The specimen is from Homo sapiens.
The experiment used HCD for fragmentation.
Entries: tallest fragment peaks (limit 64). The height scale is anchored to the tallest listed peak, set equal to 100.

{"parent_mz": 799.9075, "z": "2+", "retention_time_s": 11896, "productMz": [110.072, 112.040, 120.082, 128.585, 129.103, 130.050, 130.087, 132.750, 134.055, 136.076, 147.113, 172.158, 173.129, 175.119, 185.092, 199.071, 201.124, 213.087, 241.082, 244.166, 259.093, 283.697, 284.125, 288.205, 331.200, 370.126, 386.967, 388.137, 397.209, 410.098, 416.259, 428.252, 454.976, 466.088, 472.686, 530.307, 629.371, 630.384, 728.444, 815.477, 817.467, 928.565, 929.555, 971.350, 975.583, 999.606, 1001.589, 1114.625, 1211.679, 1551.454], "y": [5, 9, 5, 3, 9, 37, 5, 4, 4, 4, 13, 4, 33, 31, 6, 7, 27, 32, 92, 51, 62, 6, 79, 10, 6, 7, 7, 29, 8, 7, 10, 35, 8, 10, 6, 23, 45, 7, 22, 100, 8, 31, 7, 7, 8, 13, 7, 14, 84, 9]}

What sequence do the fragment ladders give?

The precursor at m/z 799.9075, charge 2+, has a neutral mass of 1597.800 Da.

y ladder as read from the C-terminus, with water plus a proton (19.018) as the base:
y1 175.119: +156.101 = R
y2 288.205: +113.086 = L/I
y3 416.259: +128.054 = Q
y4 530.307: +114.048 = N
y5 629.371: +99.064 = V
y6 728.444: +99.073 = V
y7 815.477: +87.033 = S
y8 928.565: +113.088 = L/I
y9 999.606: +71.041 = A
y10 1114.625: +115.019 = D
y11 1211.679: +97.054 = P
From the end of the y ladder to the whole peptide (MH+): 387.13 = an unread stretch

With a proton (1.007) as the starting point, the b ladder from the N-terminus reads:
b1 130.050: +129.043 = a gap consistent with E
b2 259.093: +129.043 = E
b3 388.137: +129.044 = E

That gives <129.043>EEPDALSVVNQLR; these steps do not settle the rest. I and L are not distinguished.

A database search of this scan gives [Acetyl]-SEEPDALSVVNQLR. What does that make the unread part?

129.043: [Acetyl]-S, 129.043 by calculation
Total: 1597.795 Da calculated, 1597.800 Da from the precursor.

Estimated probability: 99%
Identified fragments: b1 130.050; int LS-CO 173.129; y1 175.119; int PD-CO 185.092; int LS 201.124; int PD 213.087; b2-H2O 241.082; b2 259.093; int PDA 284.125; y2 288.205; b3-H2O 370.126; b3 388.137; int PDAL 397.209; y3 416.259; y4 530.307; y5 629.371; y6 728.444; y7 815.477; y8 928.565; y9 999.606; y10 1114.625; y11 1211.679